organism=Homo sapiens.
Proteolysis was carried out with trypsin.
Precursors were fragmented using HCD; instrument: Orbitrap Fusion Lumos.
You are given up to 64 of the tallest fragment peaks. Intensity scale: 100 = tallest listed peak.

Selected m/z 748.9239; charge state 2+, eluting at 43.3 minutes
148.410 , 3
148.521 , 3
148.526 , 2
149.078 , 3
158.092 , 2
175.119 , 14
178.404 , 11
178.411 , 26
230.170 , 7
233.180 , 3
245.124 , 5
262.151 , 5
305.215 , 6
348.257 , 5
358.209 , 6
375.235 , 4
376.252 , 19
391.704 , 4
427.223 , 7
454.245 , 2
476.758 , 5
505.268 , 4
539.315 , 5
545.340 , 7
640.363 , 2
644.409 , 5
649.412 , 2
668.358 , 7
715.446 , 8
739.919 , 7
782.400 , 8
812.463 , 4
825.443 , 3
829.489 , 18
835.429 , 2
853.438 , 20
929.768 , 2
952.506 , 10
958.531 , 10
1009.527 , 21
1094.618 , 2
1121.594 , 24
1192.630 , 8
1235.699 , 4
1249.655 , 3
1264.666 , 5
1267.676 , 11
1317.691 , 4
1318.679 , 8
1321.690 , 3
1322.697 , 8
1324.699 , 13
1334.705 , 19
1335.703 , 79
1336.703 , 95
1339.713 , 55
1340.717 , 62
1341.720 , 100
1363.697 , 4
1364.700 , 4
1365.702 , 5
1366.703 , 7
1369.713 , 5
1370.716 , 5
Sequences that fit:
1) (tmtpro)-AYENAVGILSR (prob. 99%)
PTMs: a TMTpro tag on the N-terminus | Calculated mass: 1495.8319 Da | Mass error: +0.9 ppm | Explained intensity: 28% | Bonds covered: 10 of 10 | Species: Homo sapiens
Annotated peaks:
y1-NH3	158.092
y1	175.119
y2-NH3	245.124
y2	262.151
cleaved tag	305.215
a1	348.257
y3-NH3	358.209
y3	375.235
b1	376.252
b2	539.315
y5	545.340
a3	640.363
y6	644.409
b3	668.358
y7	715.446
precursor-H2O^2+	739.919
b4	782.400
y8-NH3	812.463
a5	825.443
y8	829.489
b5-H2O	835.429
b5	853.438
b6	952.506
y9	958.531
b7	1009.527
y10	1121.594
b9	1235.699